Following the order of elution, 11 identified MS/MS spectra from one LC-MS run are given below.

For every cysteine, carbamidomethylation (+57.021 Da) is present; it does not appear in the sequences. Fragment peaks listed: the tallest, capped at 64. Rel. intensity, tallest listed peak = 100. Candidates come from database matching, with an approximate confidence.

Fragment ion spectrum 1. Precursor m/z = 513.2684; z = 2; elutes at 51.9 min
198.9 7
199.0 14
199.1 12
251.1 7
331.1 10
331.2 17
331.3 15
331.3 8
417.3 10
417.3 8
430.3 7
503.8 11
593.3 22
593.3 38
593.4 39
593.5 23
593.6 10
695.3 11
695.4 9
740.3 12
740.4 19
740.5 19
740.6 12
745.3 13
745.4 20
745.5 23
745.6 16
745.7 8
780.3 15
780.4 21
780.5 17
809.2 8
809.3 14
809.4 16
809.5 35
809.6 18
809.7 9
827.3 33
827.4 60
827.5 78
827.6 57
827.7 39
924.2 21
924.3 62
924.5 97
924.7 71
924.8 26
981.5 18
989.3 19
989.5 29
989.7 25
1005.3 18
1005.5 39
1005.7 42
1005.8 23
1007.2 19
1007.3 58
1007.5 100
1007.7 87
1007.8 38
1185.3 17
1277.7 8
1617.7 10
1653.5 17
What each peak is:
ion	m/z
y3 +SPK	331.2
y4 +V	430.3
y5 +Y	593.4
y6 +F	740.4
y7 +S	827.5
y8 +P	924.5
b2 +TP	199.0
b6	695.3
y7-18	809.4
Best match: TPSFYVSPK
Assignment confidence: probable, 90%
Formula: C49H72N10O14 | Precursor error: -0.7 ppm | Share of listed intensity explained: 18% | Source protein: DNA 3'-5' helicase (TS59_0844, A0AAE2EID3) | Measured neutral mass: 1024.522 Da

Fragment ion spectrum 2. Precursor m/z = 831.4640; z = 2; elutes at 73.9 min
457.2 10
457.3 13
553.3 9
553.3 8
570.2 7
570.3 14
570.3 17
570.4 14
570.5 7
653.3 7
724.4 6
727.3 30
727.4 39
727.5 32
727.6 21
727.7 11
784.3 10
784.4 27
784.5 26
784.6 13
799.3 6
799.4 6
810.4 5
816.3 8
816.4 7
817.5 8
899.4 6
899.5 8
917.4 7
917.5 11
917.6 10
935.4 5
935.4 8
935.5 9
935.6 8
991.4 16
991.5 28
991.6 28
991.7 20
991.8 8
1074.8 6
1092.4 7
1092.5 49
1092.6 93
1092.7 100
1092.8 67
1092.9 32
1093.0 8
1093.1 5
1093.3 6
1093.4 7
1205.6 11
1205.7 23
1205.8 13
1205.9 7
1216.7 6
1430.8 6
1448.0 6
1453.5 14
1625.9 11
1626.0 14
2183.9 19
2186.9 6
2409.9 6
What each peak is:
ion	m/z
y7	727.4
y9 +YT	991.5
y10 +T	1092.7
y11 +I	1205.7
y13 +NQ	1448.0
y13(2+)	724.4
b4	457.3
b5 +I	570.3
b8 +TYT	935.5
b11 +PLA	1216.7
y8-18	810.4
y10-18	1074.8
y13-17	1430.8
b5-17	553.3
b6-18	653.3
b7-18	816.3
b8-18	917.5
Best match: ITNQITYTPLATVAR
Assignment confidence: probable, 90%
Formula: C74H124N20O23 | Precursor error: -0.8 ppm | Share of listed intensity explained: 28% | Source protein: Pyridine nucleotide-disulfide oxidoreductase family protein (TS59_1135, A0AAE2EIE4) | Measured neutral mass: 1660.913 Da

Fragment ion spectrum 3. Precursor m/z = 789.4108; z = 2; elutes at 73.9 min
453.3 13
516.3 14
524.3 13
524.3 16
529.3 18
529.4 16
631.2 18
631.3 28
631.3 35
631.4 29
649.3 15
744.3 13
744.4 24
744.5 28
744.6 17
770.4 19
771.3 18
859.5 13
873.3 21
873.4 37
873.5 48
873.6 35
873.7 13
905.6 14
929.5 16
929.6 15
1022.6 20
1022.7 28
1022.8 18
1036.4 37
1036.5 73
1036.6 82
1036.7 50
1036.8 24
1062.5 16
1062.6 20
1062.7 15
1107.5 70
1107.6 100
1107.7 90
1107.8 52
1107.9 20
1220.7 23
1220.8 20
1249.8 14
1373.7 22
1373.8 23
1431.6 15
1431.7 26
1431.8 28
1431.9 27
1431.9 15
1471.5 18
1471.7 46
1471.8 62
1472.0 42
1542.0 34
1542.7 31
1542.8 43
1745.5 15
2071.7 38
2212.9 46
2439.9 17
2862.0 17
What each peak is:
ion	m/z
y4	516.3
y5 +D	631.3
y6 +I	744.5
y7 +E	873.5
y8 +Y	1036.6
y9 +A	1107.6
y10 +I	1220.7
b10	1062.6
b13 +QQI	1431.8
b5-18	453.3
b6-18	524.3
b9-18	929.5
Best match: GQATIAYEIDQQIK
Assignment confidence: secure, 99%
Formula: C69H112N18O24 | Precursor error: -1.7 ppm | Share of listed intensity explained: 22% | Source protein: L-threonine dehydratase catabolic TdcB (ilvA, A0AAE2EHC3) | Measured neutral mass: 1576.807 Da

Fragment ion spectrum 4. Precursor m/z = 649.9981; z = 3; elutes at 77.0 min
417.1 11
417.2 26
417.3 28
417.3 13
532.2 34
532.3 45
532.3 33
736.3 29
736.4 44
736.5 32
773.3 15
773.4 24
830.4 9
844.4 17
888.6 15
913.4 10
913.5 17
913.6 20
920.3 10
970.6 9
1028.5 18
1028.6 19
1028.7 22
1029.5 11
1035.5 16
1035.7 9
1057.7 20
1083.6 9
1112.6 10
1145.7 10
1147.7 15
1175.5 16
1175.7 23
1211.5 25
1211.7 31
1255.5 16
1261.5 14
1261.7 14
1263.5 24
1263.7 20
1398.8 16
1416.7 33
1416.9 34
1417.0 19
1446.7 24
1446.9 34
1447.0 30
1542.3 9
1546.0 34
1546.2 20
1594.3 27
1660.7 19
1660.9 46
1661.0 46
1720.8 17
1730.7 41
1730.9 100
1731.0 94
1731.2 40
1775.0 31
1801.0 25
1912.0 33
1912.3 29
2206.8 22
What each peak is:
ion	m/z
y3 +QNR	417.3
y4 +D	532.3
y6 +QI	773.4
y7 +F	920.3
y8 +D	1035.5
y10 +LL	1261.5
b8	913.6
b9 +D	1028.7
b10 +F	1175.7
b12 +QI	1416.9
b14(2+) +DQ	830.4
b9 iso1	1029.5
Best match: ITNKDDLLDFQIDQNR
Assignment confidence: probable, 90%
Formula: C83H134N24O30 | Precursor error: +1.4 ppm | Share of listed intensity explained: 16% | Source protein: Phenylalanine--tRNA ligase beta subunit (pheT, Q6MT18) | Measured neutral mass: 1946.972 Da

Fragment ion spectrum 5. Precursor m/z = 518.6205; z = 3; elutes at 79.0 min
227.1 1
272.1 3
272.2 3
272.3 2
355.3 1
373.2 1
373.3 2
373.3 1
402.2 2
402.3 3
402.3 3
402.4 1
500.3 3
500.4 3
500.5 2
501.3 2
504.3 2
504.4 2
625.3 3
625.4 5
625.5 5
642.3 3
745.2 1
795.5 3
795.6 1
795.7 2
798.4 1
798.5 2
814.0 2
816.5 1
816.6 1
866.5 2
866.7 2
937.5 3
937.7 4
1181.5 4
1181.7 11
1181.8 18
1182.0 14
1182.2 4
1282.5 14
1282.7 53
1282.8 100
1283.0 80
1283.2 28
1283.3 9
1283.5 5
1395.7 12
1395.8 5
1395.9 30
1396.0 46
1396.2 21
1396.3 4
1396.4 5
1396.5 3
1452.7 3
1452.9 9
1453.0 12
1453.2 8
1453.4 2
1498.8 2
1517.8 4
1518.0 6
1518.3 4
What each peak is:
ion	m/z
y6	625.5
y8 +GI	795.5
y9 +A	866.5
y10 +A	937.7
y12 +ML	1181.8
y13 +T	1282.8
y13(2+)	642.3
y14 +I	1396.0
y15 +G	1453.0
b3 +TGI	272.2
b4 +T	373.3
b5 +M	504.4
b9	816.5
Best match: TGITMLAAGIGNIHGK
Assignment confidence: probable, 90%
Formula: C67H116N20O20S | Precursor error: +0.1 ppm | Share of listed intensity explained: 34% | Source protein: Fructose-1,6-bisphosphate aldolase, class II (fba, A0AAE2JTJ6) | Measured neutral mass: 1552.840 Da

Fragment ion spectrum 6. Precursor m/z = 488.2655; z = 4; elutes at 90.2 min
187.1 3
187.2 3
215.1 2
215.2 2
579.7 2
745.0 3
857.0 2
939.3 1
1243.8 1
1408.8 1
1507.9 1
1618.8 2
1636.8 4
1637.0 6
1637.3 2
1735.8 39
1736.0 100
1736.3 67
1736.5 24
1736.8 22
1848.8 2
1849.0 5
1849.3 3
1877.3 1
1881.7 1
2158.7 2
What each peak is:
ion	m/z
y12	1507.9
y13 +E	1637.0
y14 +V	1736.0
y15 +L	1849.0
b2 +TL	215.1
a2	187.1
Best match: TLVEQTIKDEEEKFLK
Assignment confidence: probable, 90%
Formula: C87H144N20O30 | Precursor error: -1.4 ppm | Share of listed intensity explained: 39% | Source protein: Alanine--tRNA ligase (alaS, P61704) | Measured neutral mass: 1949.033 Da

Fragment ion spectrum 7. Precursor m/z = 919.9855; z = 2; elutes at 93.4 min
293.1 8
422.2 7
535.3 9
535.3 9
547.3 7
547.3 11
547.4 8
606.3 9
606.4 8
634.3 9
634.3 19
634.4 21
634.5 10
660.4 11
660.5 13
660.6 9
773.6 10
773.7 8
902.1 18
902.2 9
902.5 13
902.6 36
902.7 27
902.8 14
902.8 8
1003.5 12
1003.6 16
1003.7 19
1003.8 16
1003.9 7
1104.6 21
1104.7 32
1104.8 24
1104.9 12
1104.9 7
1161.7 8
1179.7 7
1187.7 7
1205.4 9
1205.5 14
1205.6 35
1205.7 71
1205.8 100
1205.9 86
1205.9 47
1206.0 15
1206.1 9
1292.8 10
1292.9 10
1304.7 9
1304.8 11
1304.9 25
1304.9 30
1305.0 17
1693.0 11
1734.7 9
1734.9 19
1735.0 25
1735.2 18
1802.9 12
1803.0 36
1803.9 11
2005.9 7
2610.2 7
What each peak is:
ion	m/z
y5	547.3
y6 +L	660.5
y7 +I	773.6
y8 +E	902.6
y9 +T	1003.7
y10 +T	1104.7
y11 +T	1205.8
y12 +V	1304.9
b2 +YE	293.1
b3 +E	422.2
b4 +L	535.3
b5 +V	634.4
b10	1179.7
b11 +L	1292.9
b15	1693.0
y11-18	1187.7
b10-18	1161.7
a5	606.3
Best match: YEELVTTTEILETGIK
Assignment confidence: secure, 99%
Formula: C82H135N17O30 | Precursor error: +0.2 ppm | Share of listed intensity explained: 30% | Source protein: ATP synthase subunit beta (atpD, Q6MS94) | Measured neutral mass: 1837.956 Da

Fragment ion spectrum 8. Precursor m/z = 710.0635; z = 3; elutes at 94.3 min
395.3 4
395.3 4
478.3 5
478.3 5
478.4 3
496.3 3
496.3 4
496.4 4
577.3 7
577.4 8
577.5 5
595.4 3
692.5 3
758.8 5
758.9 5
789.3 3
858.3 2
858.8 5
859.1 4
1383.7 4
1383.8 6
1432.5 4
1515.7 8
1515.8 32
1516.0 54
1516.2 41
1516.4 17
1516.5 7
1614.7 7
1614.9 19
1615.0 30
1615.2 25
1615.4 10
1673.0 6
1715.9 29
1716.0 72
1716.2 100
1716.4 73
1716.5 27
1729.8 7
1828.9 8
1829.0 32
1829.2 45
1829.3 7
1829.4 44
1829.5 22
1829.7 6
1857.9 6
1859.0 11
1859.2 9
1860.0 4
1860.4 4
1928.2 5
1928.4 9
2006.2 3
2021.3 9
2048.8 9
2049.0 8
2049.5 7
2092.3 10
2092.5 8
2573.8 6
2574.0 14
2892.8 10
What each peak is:
ion	m/z
y15	1516.0
y15(2+)	758.8
y16 +V	1615.0
y17 +T	1716.2
y17(2+)	858.8
y18 +I	1829.2
y19 +V	1928.4
b4-18	395.3
b5-18	496.3
b7-18	692.5
Best match: EAVITVPGVVGLANFSANNKK
Assignment confidence: probable, 90%
Formula: C95H158N26O29 | Precursor error: -0.1 ppm | Share of listed intensity explained: 27% | Source protein: Asp23 family protein (TS59_0529, A0AAE2EIZ9) | Measured neutral mass: 2127.169 Da

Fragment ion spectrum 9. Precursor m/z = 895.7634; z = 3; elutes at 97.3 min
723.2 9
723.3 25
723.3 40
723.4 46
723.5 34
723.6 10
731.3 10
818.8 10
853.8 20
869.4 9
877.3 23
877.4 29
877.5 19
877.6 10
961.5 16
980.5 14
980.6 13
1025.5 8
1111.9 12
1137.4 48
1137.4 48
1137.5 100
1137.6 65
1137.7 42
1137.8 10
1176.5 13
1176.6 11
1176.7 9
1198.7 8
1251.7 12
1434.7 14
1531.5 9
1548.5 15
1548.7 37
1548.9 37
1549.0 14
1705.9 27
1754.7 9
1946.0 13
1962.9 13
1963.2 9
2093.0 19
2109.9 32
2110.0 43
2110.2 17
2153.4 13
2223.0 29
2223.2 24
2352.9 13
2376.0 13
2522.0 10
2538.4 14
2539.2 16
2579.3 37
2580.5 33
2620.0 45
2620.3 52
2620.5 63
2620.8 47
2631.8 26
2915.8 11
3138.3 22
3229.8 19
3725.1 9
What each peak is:
ion	m/z
y6	877.4
y8 +PY	1137.5
y9 +N	1251.7
y13	1705.9
y13(2+)	853.8
y15 +KE	1962.9
y16 +F	2110.0
y17 +I	2223.0
y17(2+)	1111.9
b6	723.4
b8 +KE	980.5
b12	1434.7
b13 +N	1548.9
b19	2376.0
y16-17	2093.0
y18(2+) or b10	1176.5
Best match: LGYEIFKEPVEENPYFEQYYK
Assignment confidence: secure, 99%
Formula: C129H177N25O38 | Precursor error: -0.1 ppm | Share of listed intensity explained: 29% | Source protein: Shikimate kinase family protein (TS59_0426, A0AAE2EHU1) | Measured neutral mass: 2684.268 Da

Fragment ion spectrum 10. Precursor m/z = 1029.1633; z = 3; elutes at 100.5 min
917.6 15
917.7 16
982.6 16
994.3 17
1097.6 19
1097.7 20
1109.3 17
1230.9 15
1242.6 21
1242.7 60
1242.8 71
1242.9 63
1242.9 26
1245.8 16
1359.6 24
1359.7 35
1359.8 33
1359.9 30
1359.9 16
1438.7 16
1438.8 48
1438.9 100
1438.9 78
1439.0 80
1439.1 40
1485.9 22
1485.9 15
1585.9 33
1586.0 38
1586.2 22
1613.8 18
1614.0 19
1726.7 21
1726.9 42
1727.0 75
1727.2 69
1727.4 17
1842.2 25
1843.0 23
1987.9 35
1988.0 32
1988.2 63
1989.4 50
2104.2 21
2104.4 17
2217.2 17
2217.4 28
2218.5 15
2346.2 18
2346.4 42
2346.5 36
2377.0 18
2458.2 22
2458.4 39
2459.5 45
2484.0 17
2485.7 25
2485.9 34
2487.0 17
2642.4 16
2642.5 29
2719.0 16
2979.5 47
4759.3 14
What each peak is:
ion	m/z
y8	917.7
y11 +PDI	1242.8
y13 +NE	1485.9
y14 +K	1614.0
y15 +I	1727.0
y16 +D	1842.2
y18 +DF	2104.2
y19 +L	2217.4
y19(2+)	1109.3
y20 +E	2346.4
b8	982.6
b9 +D	1097.7
b11 +FD	1359.8
y16 iso1	1843.0
y19 iso1	2218.5
Best match: [Gln->pyro-Glu]-QKEEELELDFDIKNEPDIDEIDANLK
Assignment confidence: probable, 90%
Formula: C134H209N31O52 | Precursor error: +0.6 ppm | Share of listed intensity explained: 22% | Source protein: Transcription termination/antitermination protein NusA (nusA, A0AAE2EJ23) | Measured neutral mass: 3084.468 Da

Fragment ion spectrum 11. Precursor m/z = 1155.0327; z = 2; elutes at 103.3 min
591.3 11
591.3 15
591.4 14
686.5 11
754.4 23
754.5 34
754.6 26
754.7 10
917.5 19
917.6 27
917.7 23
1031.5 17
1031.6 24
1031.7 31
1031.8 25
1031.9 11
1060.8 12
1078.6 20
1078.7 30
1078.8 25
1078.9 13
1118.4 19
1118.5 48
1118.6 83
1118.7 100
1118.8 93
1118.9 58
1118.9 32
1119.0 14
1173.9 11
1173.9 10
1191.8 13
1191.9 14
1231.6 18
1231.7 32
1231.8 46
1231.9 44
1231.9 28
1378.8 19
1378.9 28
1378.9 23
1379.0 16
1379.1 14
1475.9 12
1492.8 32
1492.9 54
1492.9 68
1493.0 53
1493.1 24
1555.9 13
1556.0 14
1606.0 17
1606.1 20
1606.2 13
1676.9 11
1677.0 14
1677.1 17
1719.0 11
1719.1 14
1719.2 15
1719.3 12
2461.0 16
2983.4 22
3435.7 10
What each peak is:
ion	m/z
y5	591.3
y6 +Y	754.5
y7 +Y	917.6
y8 +N	1031.7
y9 +S	1118.7
y10 +I	1231.8
y11 +F	1378.9
y12 +N	1492.9
y13 +I	1606.1
y14 +A	1677.1
b10	1078.7
b11 +I	1191.9
b14 +SNY	1556.0
b15 +Y	1719.2
y12-17	1475.9
b7-18	686.5
b10-18	1060.8
b11-18	1173.9
Best match: SEVTSEAINFISNYYSDDVR
Assignment confidence: probable, 90%
Formula: C100H149N25O38 | Precursor error: +0.6 ppm | Share of listed intensity explained: 31% | Source protein: Chromosomal replication initiator protein DnaA (dnaA, Q6MUM7) | Measured neutral mass: 2308.051 Da

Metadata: Organisms in this study: Mycoplasmoides genitalium G37 and Mycoplasma mycoides subsp. capri str. GM12. The study tests whether the surface protein hexosylation system, which uses hexoses cleaved from exogenous oligosaccharides, is conserved in minimal-genome mycoplasmas, including the synthetic minimal bacterium JCVI-Syn3A. Membrane-enriched proteins were digested and analysed by LC-MS/MS to find hexosylated peptides and sites. Stationary-phase cells grown in SP4 with maltose, PBS-washed, osmotically lysed, membranes pelleted at 36,000 x g; Rapigest, reduction/alkylation, trypsin/Lys-C digest, C18 cleanup; nanoLC C18 on Orbitrap Velos Pro, top-18 CID DDA. Sample details: strain: JCVI-Syn3A; material: membrane-enriched cell fraction; genotype: synthetic minimal genome; medium: SP4 medium with 3 mg/mL maltose; time: stationary phase; extract: trypsin/Lys-C digest, C18 cleanup. Proteins were proteolysed with trypsin. What were the spectra measured on? LTQ Orbitrap Velos Pro. Fragments were measured at unit resolution, so match them within 0.5 m/z.